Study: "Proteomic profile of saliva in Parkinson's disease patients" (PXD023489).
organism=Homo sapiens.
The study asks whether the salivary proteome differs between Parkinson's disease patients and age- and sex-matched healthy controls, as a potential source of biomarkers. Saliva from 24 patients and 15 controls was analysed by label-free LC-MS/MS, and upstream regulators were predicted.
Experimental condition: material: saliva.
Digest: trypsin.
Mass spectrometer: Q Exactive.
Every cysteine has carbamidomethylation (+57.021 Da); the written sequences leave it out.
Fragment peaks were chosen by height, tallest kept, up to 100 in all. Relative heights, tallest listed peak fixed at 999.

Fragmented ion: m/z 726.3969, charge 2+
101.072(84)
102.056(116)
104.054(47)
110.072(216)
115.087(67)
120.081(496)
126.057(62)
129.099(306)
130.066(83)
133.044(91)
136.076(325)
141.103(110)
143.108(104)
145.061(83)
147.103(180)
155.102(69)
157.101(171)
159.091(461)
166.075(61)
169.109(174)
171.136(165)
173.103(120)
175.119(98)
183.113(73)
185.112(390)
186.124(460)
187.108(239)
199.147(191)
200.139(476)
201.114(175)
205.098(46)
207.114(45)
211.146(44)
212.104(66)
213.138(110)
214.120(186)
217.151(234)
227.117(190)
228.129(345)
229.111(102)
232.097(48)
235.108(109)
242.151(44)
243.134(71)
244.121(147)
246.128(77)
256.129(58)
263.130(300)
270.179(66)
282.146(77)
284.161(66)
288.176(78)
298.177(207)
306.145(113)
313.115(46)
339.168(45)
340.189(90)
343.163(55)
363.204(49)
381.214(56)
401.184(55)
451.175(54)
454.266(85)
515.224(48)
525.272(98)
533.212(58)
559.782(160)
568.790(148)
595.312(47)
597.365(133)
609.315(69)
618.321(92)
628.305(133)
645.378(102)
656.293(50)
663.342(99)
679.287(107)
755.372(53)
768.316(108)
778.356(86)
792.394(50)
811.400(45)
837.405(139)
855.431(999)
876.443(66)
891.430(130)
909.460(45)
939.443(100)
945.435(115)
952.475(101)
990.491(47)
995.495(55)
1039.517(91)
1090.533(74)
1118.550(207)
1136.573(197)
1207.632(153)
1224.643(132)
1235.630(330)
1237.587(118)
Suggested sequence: NILDRQDPPSVVV
Posterior probability: 0.99
Other candidates: none close
Chemical formula: C63H106N18O21 | Bond coverage: 6 of 12 | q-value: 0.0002 | Taxon: Homo sapiens | Order taken from the database: N1-I2, L3-D7
What each peak is:
101.072 Q immonium
200.139 a2
217.151 y2
282.146 PPS internal
284.161 PSV internal
381.214 PPSV internal
515.224 DRQD internal
525.272 b9 2+
559.782 b10-H2O 2+
568.790 b10 2+
595.312 b5-NH3
597.365 y6
609.315 b11-H2O 2+
618.321 b11 2+
837.405 b7-H2O
855.431 b7
952.475 b8
1118.550 b10-H2O
1136.573 b10
1207.632 y11-NH3
1224.643 y11
1235.630 b11